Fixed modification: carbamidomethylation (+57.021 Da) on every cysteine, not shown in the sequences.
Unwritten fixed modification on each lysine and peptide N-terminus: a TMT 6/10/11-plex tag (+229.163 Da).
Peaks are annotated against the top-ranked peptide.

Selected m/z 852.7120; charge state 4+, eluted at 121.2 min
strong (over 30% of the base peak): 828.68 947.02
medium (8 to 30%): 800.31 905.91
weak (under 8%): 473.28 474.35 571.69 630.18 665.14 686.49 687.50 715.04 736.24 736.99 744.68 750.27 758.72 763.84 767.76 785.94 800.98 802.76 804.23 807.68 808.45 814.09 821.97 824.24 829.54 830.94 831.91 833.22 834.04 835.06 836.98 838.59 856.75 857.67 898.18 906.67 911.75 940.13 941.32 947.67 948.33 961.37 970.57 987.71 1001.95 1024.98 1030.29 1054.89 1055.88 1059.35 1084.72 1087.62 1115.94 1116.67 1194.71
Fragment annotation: 473.28 [y2], 905.91 [y15^2+], 838.59 [b5], 800.31 [b11^2+], 715.04 [y12-H3PO4^2+], 758.72 [y13-H3PO4^2+], 828.68 [precursor-H3PO4^4+], 474.35 [y2 isotope]
ID: LIRPEYAWIVQPVSGAVYDRPGAS[Phospho]PK
Confidence: fair, 80%
Competing matches: LIRPEYAWIVQPVSGAVY[Phospho]DRPGASPK (speculative, 5%)
Organism: Homo sapiens
Neutral mass: 3406.819 Da

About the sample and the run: Sample organism: Homo sapiens. For digestion, trypsin was used. Fragmentation: CID; instrument: Orbitrap Fusion Lumos. Fragment masses are of low resolution, good to about 0.5 m/z.